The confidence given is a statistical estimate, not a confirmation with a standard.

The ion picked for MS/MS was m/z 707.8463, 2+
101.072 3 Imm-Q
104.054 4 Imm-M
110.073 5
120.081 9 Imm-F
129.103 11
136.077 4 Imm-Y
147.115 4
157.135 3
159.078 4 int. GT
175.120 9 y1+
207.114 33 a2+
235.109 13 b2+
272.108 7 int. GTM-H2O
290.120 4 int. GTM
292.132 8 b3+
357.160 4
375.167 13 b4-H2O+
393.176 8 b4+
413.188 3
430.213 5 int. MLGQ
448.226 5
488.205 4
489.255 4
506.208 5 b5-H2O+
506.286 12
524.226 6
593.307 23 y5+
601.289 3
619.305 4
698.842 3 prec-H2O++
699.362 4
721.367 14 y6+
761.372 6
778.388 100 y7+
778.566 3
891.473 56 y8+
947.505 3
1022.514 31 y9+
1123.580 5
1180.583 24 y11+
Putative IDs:
1. SFGTMLGQSPAYR	near certain
Modifications: none; Theoretical neutral mass: 1413.6711 Da; Error: +4.9 ppm; Intensity explained: 81%; From protein: RNA polymerase sigma factor 54 interaction domain protein (DEACI_0392, A0A8S0Y1P5); Residues: 172-184; Species: Acididesulfobacillus acetoxydans; Order not shown by the fragments: S1-F2, S9-Y12

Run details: Organism(s): Acididesulfobacillus acetoxydans. Sample conditions: strain: DSM 29876; material: cells; medium: anoxic basal medium with glycerol and yeast extract; time: mid-exponential phase; treatment: nitrate as electron acceptor (20 mM nitrate). Protease used: trypsin. MS instrument: Orbitrap Exploris 480 | fragmentation: HCD.